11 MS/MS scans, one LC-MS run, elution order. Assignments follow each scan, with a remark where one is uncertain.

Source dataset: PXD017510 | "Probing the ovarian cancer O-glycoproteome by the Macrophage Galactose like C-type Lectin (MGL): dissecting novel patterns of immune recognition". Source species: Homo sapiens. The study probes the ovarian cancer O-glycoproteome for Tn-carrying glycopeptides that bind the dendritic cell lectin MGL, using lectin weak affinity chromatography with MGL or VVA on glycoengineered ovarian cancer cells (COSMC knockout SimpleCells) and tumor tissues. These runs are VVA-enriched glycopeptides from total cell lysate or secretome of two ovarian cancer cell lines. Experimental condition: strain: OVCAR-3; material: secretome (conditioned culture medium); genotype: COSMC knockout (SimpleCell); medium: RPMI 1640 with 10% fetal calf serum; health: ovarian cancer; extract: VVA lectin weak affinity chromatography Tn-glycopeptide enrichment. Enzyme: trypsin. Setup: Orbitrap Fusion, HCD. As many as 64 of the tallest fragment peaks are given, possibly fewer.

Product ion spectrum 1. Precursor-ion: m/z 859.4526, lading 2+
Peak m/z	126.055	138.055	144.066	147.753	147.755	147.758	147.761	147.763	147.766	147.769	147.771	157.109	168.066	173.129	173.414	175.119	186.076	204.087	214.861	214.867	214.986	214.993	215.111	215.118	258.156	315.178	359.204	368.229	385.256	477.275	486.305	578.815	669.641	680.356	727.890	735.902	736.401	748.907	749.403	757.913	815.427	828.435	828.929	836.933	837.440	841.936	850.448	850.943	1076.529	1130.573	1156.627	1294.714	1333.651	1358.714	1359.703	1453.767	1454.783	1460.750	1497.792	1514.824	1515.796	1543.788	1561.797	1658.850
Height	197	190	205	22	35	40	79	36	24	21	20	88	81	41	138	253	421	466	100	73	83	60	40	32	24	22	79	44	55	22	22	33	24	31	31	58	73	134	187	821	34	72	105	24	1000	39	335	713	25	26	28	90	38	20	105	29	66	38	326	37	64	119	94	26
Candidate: RTTPPT(+203.08)T(+203.08)ATPIR - 60%
Observed mass: 1716.891 Da
Annotation: 157.109 = y1-18 | 175.119 = y1 | 258.156 = b2 | 359.204 = b3 | 368.229 = y3-17 | 385.256 = y3 | 486.305 = y4 | 680.356 = y9^2 | 850.448 = precursor-18^2 | 850.943 = precursor-17^2 | 1333.651 = b9 | 1359.703 = y9 | 1460.750 = y10 | 1515.796 = a11 | 1543.788 = b11 | 1561.797 = y11

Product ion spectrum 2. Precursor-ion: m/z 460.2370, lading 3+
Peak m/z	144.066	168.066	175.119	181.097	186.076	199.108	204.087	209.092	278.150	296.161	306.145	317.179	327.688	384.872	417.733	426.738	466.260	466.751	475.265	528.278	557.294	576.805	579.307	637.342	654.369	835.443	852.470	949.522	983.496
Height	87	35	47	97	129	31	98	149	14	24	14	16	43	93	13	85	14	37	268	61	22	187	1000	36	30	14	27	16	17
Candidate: not identified
Observed mass: 1377.689 Da

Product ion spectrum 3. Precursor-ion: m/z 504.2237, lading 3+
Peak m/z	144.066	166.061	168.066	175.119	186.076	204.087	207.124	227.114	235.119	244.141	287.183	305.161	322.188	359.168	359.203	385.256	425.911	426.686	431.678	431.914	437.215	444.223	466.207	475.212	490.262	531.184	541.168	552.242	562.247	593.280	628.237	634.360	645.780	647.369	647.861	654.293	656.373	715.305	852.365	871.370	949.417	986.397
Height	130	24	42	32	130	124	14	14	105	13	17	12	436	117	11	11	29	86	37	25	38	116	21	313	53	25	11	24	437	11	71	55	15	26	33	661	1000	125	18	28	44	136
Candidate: S(+203.08)RDPHYDDFR - 30%
Observed mass: 1509.649 Da
Annotation: 175.119 = y1 | 305.161 = y2-17 | 322.188 = y2 | 426.686 = y6^2 | 437.215 = y3 | 466.207 = y7-18^2 | 475.212 = y7^2 | 531.184 = internal-HYDD | 552.242 = y4 | 562.247 = b3 | 628.237 = internal-PHYDD | 715.305 = y5 | 852.365 = y6 | 949.417 = y7

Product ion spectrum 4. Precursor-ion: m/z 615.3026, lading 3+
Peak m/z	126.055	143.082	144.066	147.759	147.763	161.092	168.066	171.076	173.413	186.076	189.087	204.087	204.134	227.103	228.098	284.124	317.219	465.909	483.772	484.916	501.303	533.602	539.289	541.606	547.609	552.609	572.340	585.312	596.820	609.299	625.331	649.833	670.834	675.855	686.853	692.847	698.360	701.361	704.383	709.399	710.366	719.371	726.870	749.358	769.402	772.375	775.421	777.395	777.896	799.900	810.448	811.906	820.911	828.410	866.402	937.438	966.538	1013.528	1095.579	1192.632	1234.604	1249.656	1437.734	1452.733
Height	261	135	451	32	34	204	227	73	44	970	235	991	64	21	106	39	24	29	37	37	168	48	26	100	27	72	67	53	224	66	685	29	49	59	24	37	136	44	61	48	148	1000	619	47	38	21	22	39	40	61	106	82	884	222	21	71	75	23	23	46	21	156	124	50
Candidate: S(+203.08)T(+203.08)GPEGVTHAPSLGK - 90%
Intensity explained: 19%
From protein: Fibulin-2 (FBLN2, P98095)
Observed mass: 1842.886 Da
Annotation: 204.134 = y2 | 317.219 = y3 | 483.772 = y10^2 | 501.303 = y5 | 539.289 = y11-18^2 | 572.340 = y6 | 596.820 = y12^2 | 609.299 = precursor-18^3 | 625.331 = y13^2 | 709.399 = y7 | 777.395 = y14^2 | 777.896 = y14^2 13C | 810.448 = y8 | 966.538 = y10 | 1095.579 = y11 | 1192.632 = y12 | 1249.656 = y13

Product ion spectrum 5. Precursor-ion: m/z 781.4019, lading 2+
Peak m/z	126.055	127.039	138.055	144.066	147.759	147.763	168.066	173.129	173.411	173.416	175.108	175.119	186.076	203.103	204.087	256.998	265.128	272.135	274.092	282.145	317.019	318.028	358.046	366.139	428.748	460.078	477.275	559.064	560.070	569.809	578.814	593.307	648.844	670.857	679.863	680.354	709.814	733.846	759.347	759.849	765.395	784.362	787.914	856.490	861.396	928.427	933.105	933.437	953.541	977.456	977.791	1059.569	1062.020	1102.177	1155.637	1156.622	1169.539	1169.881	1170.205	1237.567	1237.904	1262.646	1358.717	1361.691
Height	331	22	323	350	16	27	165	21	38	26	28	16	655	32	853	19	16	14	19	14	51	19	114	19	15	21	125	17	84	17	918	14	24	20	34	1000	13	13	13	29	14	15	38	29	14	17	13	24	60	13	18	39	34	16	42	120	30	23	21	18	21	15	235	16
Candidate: not identified
Observed mass: 1560.789 Da

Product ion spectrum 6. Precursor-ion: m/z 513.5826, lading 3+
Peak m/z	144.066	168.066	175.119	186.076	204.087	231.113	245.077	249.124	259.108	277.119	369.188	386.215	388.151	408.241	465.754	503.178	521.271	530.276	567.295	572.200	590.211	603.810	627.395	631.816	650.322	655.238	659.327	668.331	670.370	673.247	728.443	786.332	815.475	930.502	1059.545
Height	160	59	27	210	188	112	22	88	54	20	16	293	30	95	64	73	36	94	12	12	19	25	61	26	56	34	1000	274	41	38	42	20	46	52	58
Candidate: unassigned
Observed mass: 1537.726 Da

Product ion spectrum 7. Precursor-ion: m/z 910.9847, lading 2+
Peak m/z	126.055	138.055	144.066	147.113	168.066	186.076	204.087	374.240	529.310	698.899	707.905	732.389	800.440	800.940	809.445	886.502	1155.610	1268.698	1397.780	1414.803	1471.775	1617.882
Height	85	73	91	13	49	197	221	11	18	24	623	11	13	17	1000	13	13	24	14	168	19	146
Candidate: GLTT(+203.08)RPGSGLT(+203.08)NIK - 10% or GLT(+203.08)TRPGSGLT(+203.08)NIK - 10% or GLT(+203.08)TRPGS(+203.08)GLTNIK - 5% or GLTT(+203.08)RPGS(+203.08)GLTNIK - 5%
The doubt is over which residue is modified.
Observed mass: 1819.955 Da
Annotation (first sequence): 147.113 = y1 | 374.240 = y3 | 732.389 = b5

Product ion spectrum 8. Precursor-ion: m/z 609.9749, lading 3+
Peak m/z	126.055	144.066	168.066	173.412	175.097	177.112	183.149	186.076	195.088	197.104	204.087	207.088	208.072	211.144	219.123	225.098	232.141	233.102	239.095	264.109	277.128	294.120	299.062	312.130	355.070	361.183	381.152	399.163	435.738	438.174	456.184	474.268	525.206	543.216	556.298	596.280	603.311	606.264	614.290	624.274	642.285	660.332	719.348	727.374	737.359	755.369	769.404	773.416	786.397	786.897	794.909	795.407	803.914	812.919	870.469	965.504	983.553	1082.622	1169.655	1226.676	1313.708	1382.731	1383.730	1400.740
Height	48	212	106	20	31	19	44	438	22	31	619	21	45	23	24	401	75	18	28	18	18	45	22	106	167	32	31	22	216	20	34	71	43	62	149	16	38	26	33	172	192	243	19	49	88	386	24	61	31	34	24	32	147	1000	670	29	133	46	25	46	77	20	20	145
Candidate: not identified
Observed mass: 1826.903 Da

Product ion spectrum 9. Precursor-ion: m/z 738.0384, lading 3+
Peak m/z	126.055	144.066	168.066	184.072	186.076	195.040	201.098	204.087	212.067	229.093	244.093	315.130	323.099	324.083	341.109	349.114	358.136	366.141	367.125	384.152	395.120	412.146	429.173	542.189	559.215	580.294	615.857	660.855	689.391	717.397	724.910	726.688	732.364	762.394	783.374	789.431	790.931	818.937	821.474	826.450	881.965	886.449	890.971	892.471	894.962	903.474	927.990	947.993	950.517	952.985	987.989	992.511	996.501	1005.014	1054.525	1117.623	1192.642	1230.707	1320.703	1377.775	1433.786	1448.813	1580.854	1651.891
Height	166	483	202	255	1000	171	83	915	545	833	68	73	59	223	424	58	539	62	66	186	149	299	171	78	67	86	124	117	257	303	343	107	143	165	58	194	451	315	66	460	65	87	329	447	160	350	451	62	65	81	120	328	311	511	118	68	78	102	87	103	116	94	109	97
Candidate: no reliable match
Observed mass: 2211.093 Da

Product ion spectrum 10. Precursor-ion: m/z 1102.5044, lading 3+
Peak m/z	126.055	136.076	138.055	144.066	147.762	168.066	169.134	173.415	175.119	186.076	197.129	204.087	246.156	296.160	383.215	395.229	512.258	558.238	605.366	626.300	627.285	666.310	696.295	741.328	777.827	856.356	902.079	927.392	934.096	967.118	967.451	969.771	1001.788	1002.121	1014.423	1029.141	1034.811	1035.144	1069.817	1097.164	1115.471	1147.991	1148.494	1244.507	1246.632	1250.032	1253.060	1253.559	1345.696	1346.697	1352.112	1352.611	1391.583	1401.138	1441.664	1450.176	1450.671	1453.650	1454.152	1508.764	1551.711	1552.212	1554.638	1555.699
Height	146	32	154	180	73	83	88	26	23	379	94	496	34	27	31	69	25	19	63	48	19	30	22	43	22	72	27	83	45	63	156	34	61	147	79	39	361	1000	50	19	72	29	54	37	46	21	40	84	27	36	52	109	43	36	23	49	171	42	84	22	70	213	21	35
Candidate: unknown
Observed mass: 3304.491 Da

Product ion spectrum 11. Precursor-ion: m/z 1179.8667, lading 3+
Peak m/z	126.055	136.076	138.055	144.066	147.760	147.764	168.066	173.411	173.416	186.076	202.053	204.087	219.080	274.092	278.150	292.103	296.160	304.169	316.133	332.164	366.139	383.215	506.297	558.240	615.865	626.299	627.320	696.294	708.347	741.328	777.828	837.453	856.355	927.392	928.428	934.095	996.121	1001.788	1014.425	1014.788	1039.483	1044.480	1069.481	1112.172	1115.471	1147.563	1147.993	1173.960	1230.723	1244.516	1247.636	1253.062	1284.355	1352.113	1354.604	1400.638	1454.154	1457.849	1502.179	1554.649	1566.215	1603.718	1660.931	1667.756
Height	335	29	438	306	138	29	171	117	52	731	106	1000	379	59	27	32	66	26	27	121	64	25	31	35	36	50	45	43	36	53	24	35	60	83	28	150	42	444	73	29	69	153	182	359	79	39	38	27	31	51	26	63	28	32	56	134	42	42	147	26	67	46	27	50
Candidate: AM(+15.99)IPPTPLPT(+203.08)N(+203.08)DVDVYFETSADDNEHAR - 25% or AM(+15.99)IPPT(+203.08)PLPT(+203.08)NDVDVYFETSADDNEHAR - 5%
The doubt is over which residue is modified.
Observed mass: 3536.578 Da
Annotation (first sequence): 136.076 = imm. Y | 219.080 = b2 | 304.169 = a3 | 332.164 = b3 | 383.215 = y3 | 558.240 = y10^2 | 626.299 = y5 | 627.320 = b6 | 696.294 = y12^2 | 741.328 = y6 | 777.828 = y13^2 | 837.453 = b8 | 856.355 = y7 | 927.392 = y8 | 1014.425 = y9 | 1069.481 = y25^3 | 1115.471 = y10 | 1244.516 = y11 | 1554.649 = y13 | 1603.718 = y25^2